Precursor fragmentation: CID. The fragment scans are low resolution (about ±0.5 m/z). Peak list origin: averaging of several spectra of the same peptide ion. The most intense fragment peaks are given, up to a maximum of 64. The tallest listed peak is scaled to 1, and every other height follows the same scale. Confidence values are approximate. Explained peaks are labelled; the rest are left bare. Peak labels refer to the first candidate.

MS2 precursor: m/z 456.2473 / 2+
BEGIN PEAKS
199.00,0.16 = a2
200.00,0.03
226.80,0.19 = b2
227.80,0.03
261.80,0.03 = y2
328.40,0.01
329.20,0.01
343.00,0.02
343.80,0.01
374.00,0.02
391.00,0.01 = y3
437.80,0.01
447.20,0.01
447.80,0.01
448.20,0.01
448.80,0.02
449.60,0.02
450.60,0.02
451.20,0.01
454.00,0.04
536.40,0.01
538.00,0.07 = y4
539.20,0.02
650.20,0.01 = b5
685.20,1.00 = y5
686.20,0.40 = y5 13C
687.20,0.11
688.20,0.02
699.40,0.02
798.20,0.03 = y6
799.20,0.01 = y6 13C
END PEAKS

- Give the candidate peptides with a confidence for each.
  IIFFEDK, probability 98%

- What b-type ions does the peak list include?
  b2 and b5.